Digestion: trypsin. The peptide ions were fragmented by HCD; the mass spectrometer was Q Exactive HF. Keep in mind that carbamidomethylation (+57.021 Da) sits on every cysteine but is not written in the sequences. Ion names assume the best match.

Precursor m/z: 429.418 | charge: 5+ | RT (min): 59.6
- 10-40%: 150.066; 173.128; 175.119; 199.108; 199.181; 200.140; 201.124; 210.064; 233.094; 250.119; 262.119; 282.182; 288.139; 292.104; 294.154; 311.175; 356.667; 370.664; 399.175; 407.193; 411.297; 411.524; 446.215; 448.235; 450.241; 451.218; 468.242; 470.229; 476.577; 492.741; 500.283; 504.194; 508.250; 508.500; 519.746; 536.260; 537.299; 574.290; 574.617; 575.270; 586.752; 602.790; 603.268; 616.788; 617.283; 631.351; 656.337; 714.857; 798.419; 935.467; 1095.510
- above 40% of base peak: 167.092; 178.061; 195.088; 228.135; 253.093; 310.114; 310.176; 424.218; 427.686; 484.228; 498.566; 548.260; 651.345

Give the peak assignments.
310.176: y2 +YK, 424.218: y3 +N, 537.299: y4 +I, 651.345: y5 +N, 798.419: y6 +F, 935.467: y7 +H, 468.242: y7^2, 476.577: y11^3, 574.290: y14^3 +HGV, 617.283: b6, 484.228: b9^2 +VHN, 536.260: b14^3, 407.193: y3-NH3, 294.154: internal HGV, 310.114: internal GHD, 399.175: internal HFN

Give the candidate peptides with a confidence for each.
IGHDHGVHNLQHFNINYK (99%)

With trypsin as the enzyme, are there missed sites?
Missed sites: 0.

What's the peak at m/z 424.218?
The peak at m/z 424.218 comes from y3, that is, the last 3 residues (NYK), charge 1+.

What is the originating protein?
Cytochrome b-c1 complex subunit 1, mitochondrial (ucr-1, P98080, Caenorhabditis elegans), residues 320 to 337.

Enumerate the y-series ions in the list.
y2, y3, y4, y5, y6, y7, y11 and y14.